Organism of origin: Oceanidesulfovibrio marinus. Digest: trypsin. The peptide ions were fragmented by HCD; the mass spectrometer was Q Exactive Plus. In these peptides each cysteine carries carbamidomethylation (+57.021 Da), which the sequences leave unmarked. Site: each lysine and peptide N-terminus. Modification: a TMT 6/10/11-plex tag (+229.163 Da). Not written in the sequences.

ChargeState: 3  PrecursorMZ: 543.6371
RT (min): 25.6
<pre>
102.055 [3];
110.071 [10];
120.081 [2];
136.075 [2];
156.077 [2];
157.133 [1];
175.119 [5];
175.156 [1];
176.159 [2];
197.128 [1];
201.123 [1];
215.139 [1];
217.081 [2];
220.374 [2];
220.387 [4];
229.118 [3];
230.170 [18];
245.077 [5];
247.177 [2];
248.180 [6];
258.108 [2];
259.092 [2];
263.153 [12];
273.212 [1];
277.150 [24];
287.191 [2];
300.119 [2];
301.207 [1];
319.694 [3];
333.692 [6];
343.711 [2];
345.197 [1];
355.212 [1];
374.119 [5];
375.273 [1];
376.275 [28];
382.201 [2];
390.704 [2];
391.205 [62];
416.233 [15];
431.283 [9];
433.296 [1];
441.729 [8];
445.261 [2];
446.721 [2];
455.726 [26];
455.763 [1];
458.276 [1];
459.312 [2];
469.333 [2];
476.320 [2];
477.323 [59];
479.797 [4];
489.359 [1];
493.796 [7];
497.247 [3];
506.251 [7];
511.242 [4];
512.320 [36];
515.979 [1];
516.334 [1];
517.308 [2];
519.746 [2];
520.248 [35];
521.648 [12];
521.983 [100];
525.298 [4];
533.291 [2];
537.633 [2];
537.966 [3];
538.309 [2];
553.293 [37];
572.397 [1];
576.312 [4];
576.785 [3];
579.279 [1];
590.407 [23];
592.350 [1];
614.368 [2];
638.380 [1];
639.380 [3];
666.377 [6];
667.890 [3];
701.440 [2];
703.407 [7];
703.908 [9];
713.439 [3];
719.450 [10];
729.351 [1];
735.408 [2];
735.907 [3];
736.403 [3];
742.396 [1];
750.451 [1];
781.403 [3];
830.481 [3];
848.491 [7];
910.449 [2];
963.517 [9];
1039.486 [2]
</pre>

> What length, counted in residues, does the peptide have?
10 amino acid residues.

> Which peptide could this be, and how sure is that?
ADHLDEELTK (confidence 99%)

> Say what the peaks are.
* 376.275 = y1
* 477.323 = y2
* 590.407 = y3
* 719.450 = y4
* 848.491 = y5
* 963.517 = y6
* 301.207 = b1
* 416.233 = b2
* 553.293 = b3
* 277.150 = b3^2+
* 666.377 = b4
* 333.692 = b4^2+
* 781.403 = b5
* 391.205 = b5^2+
* 910.449 = b6
* 455.726 = b6^2+
* 1039.486 = b7
* 520.248 = b7^2+
* 576.785 = b8^2+
* 459.312 = y2-18
* 572.397 = y3-18
* 287.191 = y3-17^2+
* 701.440 = y4-18
* 830.481 = y5-18
* 382.201 = b5-18^2+
* 446.721 = b6-18^2+
* 511.242 = b7-18^2+
* 273.212 = a1
* 525.298 = a3
* 638.380 = a4
* 537.633 = precursor-18^3+
* 197.128 = internal LT-18
* 201.123 = internal LD-28
* 215.139 = internal LT
* 217.081 = internal DE-28
* 229.118 = internal LD
* 245.077 = internal DE
* 259.092 = internal EE
* 374.119 = internal DEE
* 102.055 = immonium E
* 110.071 = immonium H
* 230.170 = intact tag
* 537.966 = precursor-18^3+ isotope

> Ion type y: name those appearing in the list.
y1, y2, y3, y4, y5 and y6.

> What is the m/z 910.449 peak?
mz=910.449; ion=b6; description=the first 6 residues (ADHLDE), charge 1+

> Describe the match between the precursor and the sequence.
The error is +4.4 ppm, given a calculated m/z of 543.6347.